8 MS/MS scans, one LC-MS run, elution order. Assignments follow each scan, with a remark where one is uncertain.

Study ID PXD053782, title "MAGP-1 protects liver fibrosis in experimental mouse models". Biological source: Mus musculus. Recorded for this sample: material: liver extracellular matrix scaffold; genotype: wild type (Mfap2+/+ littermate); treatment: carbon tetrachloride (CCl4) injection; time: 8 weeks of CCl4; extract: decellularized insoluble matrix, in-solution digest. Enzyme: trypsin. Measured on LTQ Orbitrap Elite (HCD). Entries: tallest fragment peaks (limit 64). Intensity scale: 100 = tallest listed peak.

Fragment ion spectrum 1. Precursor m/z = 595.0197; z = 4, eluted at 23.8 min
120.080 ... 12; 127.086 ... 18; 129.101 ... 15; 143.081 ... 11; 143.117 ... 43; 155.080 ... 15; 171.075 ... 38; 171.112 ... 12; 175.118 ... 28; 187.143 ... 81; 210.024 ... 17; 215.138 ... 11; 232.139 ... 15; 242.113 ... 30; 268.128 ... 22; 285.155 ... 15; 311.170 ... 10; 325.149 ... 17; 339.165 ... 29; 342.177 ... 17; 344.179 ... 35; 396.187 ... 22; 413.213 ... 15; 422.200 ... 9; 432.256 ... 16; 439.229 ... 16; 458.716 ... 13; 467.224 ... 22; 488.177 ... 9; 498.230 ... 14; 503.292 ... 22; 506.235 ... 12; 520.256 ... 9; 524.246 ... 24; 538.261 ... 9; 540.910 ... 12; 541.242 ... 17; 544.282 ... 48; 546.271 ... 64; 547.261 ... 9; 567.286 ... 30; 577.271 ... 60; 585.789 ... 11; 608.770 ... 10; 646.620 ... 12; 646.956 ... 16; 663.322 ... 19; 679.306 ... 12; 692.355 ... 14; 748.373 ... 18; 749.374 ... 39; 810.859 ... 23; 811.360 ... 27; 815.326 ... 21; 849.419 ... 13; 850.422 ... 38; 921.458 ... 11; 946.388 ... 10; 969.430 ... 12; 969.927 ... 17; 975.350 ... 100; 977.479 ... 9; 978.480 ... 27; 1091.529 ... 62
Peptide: GLDGPP(+15.99)GFP(+15.99)GPHGQDGGDGRP(+15.99)GER
P(correct): 35%
Ions assigned:
imm F: 120.08
a2: 143.12
b2: 171.11
y1: 175.12
y7+++: 268.13
b4-H2O: 325.15
y6++: 344.18
b5-H2O: 422.20
y9++: 458.72
y16+++: 540.91
y16+++ 13C: 541.24
y12++: 608.77
y19+++: 646.62
y19+++ 13C: 646.96
y16++: 810.86
y16++ 13C: 811.36
y19++: 969.43
y19++ 13C: 969.93

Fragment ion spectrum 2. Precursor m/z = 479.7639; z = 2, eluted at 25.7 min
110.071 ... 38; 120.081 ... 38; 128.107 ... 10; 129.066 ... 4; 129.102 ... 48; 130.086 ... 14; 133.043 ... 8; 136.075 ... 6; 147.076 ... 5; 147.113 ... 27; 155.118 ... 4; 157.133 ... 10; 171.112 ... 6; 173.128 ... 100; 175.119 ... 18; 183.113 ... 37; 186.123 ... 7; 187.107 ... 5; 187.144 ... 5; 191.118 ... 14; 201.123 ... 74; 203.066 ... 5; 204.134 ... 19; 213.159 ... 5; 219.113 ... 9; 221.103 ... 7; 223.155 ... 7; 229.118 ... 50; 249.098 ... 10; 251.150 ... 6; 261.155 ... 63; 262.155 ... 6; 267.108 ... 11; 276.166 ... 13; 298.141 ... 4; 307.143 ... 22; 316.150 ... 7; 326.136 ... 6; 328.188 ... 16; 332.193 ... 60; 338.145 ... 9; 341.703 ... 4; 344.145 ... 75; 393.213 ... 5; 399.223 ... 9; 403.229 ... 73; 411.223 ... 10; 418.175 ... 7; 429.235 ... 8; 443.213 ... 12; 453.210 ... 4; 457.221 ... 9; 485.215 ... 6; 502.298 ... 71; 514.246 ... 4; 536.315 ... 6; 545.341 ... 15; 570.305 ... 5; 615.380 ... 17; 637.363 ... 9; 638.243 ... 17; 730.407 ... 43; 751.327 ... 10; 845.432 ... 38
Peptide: LDDIVAAGGK
P(correct): 99%
Theoretical neutral mass: 957.5131 Da; Bonds covered: 9 of 9; From protein: Medium-chain acyl-CoA ligase ACSF2, mitochondrial (Acsf2, Q8VCW8)
Ions assigned:
internal-AG: 129.07
y1-H2O: 129.10
y1-NH3: 130.09
y1: 147.11
internal-VA: 171.11
y2-H2O: 186.12
y2-NH3: 187.11
a2: 201.12
y2: 204.13
internal-IV: 213.16
b2: 229.12
y3: 261.16
a3: 316.15
b3-H2O: 326.14
internal-DIV: 328.19
y4: 332.19
b3: 344.15
internal-DIVA: 399.22
y5: 403.23
internal-DDIV: 443.21
y6: 502.30
y7: 615.38
y8: 730.41
y9: 845.43

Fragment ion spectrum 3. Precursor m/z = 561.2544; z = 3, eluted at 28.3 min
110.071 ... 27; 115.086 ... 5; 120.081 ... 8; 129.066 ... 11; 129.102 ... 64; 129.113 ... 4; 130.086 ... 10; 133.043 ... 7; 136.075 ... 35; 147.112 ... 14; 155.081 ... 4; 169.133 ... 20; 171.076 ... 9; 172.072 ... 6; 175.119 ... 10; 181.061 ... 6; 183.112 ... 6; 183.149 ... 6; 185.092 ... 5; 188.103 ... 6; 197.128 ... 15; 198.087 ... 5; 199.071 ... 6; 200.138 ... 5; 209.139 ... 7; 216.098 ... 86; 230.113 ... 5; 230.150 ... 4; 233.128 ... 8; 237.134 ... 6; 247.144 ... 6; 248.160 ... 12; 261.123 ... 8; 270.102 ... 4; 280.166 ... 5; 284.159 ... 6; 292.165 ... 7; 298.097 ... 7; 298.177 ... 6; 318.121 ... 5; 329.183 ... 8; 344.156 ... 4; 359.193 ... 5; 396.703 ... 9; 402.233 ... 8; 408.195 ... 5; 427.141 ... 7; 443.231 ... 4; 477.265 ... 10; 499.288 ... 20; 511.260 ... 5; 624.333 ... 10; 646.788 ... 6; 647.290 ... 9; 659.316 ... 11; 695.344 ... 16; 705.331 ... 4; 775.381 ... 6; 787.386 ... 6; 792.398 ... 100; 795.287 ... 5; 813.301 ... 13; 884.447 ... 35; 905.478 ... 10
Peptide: (+27.99)-HSQTTDDPLC(+57.02)PPGTK
P(correct): 25%
Other contenders: HS(+27.99)QTTDDPLC(+57.02)PPGTK - 10%
Same sequence; the site is what is uncertain.
Ions assigned under the best match:
imm H: 110.07
y1-H2O: 129.10
y1-NH3: 130.09
imm C(cam): 133.04
y1: 147.11
y2-H2O: 230.15
y2: 248.16
y4: 402.23
y5: 499.29
y6: 659.32
b7-H2O: 795.29
b7: 813.30

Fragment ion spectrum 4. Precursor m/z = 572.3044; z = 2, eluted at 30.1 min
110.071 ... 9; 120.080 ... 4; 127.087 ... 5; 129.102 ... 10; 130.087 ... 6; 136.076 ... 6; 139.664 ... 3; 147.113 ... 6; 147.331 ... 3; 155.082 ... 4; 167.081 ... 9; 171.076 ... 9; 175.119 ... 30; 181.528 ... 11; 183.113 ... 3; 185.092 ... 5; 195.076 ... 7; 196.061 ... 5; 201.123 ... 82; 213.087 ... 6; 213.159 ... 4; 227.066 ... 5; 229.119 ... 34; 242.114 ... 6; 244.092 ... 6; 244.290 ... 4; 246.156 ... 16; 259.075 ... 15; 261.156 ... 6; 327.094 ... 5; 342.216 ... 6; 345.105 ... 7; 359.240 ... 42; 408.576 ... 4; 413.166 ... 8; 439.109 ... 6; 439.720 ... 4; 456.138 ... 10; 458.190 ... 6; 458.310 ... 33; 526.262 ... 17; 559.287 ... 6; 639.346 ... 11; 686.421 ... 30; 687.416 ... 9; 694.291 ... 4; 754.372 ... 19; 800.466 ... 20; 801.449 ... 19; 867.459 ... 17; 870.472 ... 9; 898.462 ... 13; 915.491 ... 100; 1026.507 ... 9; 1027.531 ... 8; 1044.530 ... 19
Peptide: VENN(+0.98)DLVIAR
P(correct): 60%
Other contenders: VEN(+0.98)NDLVIAR - 40%
Same sequence; the site is what is uncertain.
From protein: Protein PALS2 (Pals2, Q9JLB0)
Ions assigned under the best match:
y1: 175.12
a2: 201.12
internal-LV: 213.16
b2: 229.12
internal-EN: 244.09
y2: 246.16
y3-NH3: 342.22
internal-NN(+0.98)D: 345.11
y3: 359.24
b4: 458.19
y4: 458.31
y6: 686.42
y7: 801.45
b8: 898.46
y8: 915.49
y9: 1044.53

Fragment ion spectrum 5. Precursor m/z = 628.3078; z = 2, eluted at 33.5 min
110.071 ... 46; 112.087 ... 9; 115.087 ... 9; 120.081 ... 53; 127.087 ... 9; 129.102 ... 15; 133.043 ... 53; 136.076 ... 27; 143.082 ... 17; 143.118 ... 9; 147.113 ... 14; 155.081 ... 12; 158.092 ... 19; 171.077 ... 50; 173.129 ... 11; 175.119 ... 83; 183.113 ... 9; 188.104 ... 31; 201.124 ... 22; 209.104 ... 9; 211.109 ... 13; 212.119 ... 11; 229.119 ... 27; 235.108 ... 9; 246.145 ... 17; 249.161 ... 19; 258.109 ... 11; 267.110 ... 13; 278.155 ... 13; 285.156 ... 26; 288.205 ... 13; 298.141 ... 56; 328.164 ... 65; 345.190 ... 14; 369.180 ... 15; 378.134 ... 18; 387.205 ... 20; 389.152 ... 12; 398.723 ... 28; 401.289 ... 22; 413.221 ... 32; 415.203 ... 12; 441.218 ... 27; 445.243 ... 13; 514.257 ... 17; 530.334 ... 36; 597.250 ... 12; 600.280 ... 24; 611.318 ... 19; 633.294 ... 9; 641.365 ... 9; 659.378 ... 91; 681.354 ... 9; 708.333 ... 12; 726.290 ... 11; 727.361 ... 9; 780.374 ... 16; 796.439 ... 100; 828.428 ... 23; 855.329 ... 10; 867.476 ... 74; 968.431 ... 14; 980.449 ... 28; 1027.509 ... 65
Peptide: (+27.99)-TVC(+57.02)AHEELLR
P(correct): 85%
Theoretical neutral mass: 1254.6027 Da; Bonds covered: 8 of 9
Ions assigned:
imm H: 110.07
imm R-NH3: 112.09
imm C(cam): 133.04
y1-NH3: 158.09
y1: 175.12
a2: 201.12
internal-AH: 209.10
b2-H2O: 211.11
b2: 229.12
internal-HE: 267.11
y2: 288.21
b3: 389.15
y6++: 398.72
y3: 401.29
y8++: 514.26
y4: 530.33
b5: 597.25
y5-H2O: 641.37
y5: 659.38
b6: 726.29
y6: 796.44
b7: 855.33
y7: 867.48
b8: 968.43
y8: 1027.51

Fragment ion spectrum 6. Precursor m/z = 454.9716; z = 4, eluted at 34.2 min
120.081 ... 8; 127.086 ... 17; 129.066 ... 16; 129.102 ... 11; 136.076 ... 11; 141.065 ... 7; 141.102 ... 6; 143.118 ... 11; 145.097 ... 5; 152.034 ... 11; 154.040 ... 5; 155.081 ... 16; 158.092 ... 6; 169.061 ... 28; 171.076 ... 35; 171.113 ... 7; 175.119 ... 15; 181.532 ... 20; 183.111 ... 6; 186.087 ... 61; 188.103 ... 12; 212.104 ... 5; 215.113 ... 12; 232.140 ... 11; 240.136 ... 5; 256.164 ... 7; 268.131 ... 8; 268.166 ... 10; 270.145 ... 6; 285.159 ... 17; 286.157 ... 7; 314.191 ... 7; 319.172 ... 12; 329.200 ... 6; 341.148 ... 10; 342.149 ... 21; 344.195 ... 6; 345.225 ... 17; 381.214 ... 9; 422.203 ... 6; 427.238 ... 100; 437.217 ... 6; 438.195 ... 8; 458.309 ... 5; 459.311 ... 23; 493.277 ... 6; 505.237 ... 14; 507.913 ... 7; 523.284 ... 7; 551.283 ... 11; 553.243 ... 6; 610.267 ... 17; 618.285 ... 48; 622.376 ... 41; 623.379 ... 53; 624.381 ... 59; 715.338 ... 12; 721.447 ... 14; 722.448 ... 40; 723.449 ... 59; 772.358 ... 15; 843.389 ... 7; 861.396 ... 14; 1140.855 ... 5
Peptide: GPP(+15.99)GPMGPPGLAGPP(+15.99)GESGR
P(correct): 60%
Other contenders: GPPGPM(+15.99)GPPGLAGPP(+15.99)GESGR - 5%
Same sequence; the site is what is uncertain.
Ions assigned under the best match:
a2: 127.09
b2: 155.08
y1-NH3: 158.09
y1: 175.12
y2-NH3: 215.11
y2: 232.14
a3: 240.14
b3: 268.13
internal-PGL: 268.17
y3: 319.17
b5: 422.20
internal-PPGLAG: 493.28
y5: 505.24
b6: 553.24
b7: 610.27
y6: 618.29
y7: 715.34
y8: 772.36
y9: 843.39
b10: 861.40

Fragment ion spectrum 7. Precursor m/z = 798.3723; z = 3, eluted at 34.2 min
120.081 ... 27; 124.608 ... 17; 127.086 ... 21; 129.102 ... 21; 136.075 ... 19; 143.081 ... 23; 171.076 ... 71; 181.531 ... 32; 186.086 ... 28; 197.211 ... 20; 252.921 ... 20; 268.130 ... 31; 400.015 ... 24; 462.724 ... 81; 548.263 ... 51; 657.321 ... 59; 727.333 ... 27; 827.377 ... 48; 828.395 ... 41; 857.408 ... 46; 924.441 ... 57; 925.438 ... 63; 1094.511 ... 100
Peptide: GEQGAP(+15.99)GPSGFQGLP(+15.99)GPP(+15.99)GPP(+15.99)GEGGK
P(correct): 35%
Ions assigned:
imm F: 120.08
y1-H2O: 129.10
internal-P(+15.99)G-CO: 143.08
internal-P(+15.99)G: 171.08
internal-QG: 186.09
internal-P(+15.99)GP: 268.13
y10++: 462.72
y7: 657.32
y10: 924.44
y10 13C: 925.44
y12: 1094.51

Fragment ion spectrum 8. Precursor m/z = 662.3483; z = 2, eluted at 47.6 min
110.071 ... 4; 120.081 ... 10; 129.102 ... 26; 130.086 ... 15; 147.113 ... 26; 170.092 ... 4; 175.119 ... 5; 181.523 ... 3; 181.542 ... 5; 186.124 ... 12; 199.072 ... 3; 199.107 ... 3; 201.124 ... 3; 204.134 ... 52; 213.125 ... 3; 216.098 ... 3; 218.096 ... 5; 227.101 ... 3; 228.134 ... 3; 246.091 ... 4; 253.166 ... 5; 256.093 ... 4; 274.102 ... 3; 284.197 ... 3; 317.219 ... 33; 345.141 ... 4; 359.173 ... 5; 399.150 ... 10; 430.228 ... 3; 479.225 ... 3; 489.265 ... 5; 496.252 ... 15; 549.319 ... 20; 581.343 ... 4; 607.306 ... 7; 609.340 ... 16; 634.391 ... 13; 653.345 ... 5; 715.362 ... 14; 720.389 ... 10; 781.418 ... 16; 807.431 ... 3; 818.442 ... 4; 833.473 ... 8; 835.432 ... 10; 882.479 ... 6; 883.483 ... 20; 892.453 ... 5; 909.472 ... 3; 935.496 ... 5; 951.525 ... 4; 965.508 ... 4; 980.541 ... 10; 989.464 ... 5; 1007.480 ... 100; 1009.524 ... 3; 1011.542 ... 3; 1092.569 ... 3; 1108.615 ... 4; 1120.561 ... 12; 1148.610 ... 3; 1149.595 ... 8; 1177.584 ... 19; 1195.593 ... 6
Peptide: ED(-18.01)LRLPEGDLGK
P(correct): 70%
Other contenders: E(-18.01)DLRLPEGDLGK - 20%
Same sequence; the site is what is uncertain.
From protein: Eukaryotic translation initiation factor 5A-1 (Eif5a, P63242)
Ions assigned under the best match:
y1-H2O: 129.10
y1-NH3: 130.09
y1: 147.11
y2-H2O: 186.12
a2: 199.07
internal-PE-CO: 199.11
y2: 204.13
internal-PE: 227.10
y3: 317.22
internal-PEGD: 399.15
b4-NH3: 479.23
y5: 489.27
b4: 496.25
y10++: 549.32
a5: 581.34
b5: 609.34
p-H2O++: 653.35
y7: 715.36
a7: 807.43
b7: 835.43
b8: 892.45
b9-H2O: 989.46
b9: 1007.48
a10: 1092.57
b10: 1120.56
a11: 1149.60
b11: 1177.58